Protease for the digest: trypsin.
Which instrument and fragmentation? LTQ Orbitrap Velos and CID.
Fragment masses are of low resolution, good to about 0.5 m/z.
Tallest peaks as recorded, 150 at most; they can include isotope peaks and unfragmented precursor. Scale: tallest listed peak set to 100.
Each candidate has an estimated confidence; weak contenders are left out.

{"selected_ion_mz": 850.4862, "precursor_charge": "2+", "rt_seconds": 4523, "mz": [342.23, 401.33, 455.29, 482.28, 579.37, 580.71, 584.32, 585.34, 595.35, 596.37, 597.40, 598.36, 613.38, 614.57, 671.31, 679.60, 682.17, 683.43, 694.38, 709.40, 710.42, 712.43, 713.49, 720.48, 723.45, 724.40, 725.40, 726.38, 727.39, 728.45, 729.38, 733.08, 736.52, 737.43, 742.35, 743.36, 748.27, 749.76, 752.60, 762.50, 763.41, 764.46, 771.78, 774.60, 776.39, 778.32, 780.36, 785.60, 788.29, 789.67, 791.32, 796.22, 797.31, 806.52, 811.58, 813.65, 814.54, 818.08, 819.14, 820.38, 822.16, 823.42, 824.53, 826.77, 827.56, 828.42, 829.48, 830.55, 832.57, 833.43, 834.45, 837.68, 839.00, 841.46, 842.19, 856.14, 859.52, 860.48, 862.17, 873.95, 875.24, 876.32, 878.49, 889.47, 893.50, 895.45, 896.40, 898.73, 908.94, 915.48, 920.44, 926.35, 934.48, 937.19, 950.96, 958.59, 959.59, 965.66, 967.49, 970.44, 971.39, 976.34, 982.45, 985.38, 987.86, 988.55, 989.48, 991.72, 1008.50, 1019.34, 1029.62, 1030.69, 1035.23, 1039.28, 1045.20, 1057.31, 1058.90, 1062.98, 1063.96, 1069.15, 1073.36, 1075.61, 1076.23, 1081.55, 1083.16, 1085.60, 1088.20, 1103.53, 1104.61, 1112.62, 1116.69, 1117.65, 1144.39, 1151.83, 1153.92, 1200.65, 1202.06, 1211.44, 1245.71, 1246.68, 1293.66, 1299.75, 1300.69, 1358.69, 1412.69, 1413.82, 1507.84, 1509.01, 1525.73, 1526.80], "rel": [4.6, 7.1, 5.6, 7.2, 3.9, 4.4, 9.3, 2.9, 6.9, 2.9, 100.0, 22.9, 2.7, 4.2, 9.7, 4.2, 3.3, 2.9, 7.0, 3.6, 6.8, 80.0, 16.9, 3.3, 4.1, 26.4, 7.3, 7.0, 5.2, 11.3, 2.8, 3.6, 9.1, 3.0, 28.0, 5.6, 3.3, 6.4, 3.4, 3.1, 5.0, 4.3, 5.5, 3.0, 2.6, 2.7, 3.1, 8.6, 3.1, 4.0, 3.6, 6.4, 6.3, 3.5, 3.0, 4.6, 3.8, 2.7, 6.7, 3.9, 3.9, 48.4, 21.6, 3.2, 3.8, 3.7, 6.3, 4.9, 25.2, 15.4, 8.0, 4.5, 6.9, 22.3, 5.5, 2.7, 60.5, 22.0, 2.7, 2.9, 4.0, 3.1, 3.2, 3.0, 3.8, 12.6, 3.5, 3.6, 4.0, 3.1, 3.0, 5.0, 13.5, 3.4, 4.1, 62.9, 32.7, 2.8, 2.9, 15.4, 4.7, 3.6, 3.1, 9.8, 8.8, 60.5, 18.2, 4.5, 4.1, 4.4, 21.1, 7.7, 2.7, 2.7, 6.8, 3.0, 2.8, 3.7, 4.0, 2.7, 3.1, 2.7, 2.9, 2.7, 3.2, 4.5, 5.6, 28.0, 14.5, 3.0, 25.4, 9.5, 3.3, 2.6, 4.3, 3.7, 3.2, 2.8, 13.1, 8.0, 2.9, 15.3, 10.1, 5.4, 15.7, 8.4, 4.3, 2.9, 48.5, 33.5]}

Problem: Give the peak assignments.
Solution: 342.23 (b3) | 401.33 (y3) | 455.29 (b4) | 579.37 (y5-H2O) | 584.32 (b5) | 585.34 (b5 isotope) | 597.40 (y5) | 598.36 (y5 isotope) | 671.31 (b6) | 694.38 (y6-H2O) | 712.43 (y6) | 713.49 (y6 isotope) | 724.40 (b7-H2O) | 725.40 (b7-H2O isotope) | 736.52 (y13++) | 742.35 (b7) | 743.36 (b7 isotope) | 823.42 (b8-H2O) | 824.53 (b8-H2O isotope) | 859.52 (y7) | 860.48 (y7 isotope) | 958.59 (y8) | 959.59 (y8 isotope) | 970.44 (b9-H2O) | 971.39 (b9-H2O isotope) | 988.55 (b9) | 989.48 (b9 isotope) | 1029.62 (y9) | 1030.69 (y9 isotope) | 1085.60 (b10-H2O) | 1103.53 (b10) | 1104.61 (b10 isotope) | 1116.69 (y10) | 1117.65 (y10 isotope) | 1200.65 (b11) | 1245.71 (y11) | 1246.68 (y11 isotope) | 1299.75 (b12) | 1300.69 (b12 isotope) | 1358.69 (y12) | 1412.69 (b13) | 1413.82 (b13 isotope) | 1507.84 (b14-H2O) | 1509.01 (b14-H2O isotope) | 1525.73 (b14) | 1526.80 (b14 isotope)

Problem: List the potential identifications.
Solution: DILLESAVFDPVLIR (prob. 99%)

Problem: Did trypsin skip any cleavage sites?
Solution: No.

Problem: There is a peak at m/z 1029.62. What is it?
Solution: The ion observed at m/z 1029.62 is y9. It represents the last 9 residues (AVFDPVLIR), charge 1+.

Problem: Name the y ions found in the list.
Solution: y3, y5, y6, y7, y8, y9, y10, y11, y12 and y13.

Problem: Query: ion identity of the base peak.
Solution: The peak at m/z 597.40 belongs to y5, i.e. the last 5 residues (PVLIR), charge 1+.